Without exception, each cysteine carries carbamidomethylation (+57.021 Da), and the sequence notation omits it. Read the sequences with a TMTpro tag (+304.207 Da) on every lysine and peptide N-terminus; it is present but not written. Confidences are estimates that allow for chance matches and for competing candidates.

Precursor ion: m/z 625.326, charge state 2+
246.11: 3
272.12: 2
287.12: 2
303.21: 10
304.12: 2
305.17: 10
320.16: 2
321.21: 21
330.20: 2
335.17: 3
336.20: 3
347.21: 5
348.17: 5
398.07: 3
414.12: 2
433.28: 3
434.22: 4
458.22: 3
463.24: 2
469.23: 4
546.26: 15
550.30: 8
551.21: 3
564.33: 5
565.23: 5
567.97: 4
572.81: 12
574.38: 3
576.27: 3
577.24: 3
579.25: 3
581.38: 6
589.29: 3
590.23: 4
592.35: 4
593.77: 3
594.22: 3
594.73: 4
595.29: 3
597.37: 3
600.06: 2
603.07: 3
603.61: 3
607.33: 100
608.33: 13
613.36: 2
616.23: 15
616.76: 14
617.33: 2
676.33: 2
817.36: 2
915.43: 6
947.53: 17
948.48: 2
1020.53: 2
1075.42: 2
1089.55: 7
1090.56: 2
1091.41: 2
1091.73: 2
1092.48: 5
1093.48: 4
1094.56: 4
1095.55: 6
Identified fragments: y2 +AR 246.11 | y3 +G 303.21 | b1 +Q 433.28 | b6 947.53 | p-H2O++ 616.23 | b6 13C 948.48
Best candidate: QEQAADGAR
ID confidence: fairly high
Other candidates: none close
Mods: only the fixed ones
Matched intensity: 12%
Backbone bonds with an ion: 3 of 8
From protein: Transcriptional regulator, GntR family (KY5_5188, A0A291QFB4)
Species: Streptomyces formicae
Observed mass: 1248.637 Da

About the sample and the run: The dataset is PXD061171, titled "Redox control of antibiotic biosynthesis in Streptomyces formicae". Organism of origin: Streptomyces formicae. Sample details: material: whole-cell biomass; medium: SFM agar; time: 5 days growth. Proteins were proteolysed with trypsin. Mass spectrometer: Orbitrap Eclipse. Fragmentation method: CID. Fragment tolerance: 0.5 m/z.